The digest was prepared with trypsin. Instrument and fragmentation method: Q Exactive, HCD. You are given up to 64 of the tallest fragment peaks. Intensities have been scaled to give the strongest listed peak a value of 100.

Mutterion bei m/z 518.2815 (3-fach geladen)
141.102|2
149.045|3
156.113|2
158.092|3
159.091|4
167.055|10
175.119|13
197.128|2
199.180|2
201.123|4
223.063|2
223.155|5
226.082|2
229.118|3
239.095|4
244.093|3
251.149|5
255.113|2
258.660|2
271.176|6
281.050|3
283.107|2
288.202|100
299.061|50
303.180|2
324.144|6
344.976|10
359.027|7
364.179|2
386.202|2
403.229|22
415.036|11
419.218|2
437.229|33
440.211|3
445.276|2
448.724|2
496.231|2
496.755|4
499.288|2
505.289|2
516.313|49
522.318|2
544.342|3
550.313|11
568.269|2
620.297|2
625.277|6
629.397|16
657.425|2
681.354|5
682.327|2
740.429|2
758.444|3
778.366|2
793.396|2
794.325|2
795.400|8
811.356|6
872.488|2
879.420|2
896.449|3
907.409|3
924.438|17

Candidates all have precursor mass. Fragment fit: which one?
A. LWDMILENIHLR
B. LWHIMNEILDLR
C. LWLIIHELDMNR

Answer: B, LWHIMNEILDLR.

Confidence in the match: near certain, 99%
Annotated peaks: 175.119 -> y1, 288.202 -> y2, 403.229 -> y3, 516.313 -> y4, 258.660 -> y4++, 629.397 -> y5, 758.444 -> y6, 872.488 -> y7, 437.229 -> b3, 550.313 -> b4, 681.354 -> b5, 795.400 -> b6, 924.438 -> b7, 158.092 -> y1-NH3, 271.176 -> y2-NH3, 386.202 -> y3-NH3, 499.288 -> y4-NH3, 740.429 -> y6-H2O, 419.218 -> b3-H2O, 778.366 -> b6-NH3, 907.409 -> b7-NH3, 522.318 -> a4, 896.449 -> a7, 201.123 -> LD-CO internal, 223.155 -> HI-CO internal, 226.082 -> NE-H2O internal, 229.118 -> LD internal, 244.093 -> NE internal, 251.149 -> HI internal, 324.144 -> WH internal, 496.231 -> HIMN internal, 568.269 -> WHIM internal, 159.091 -> immonium W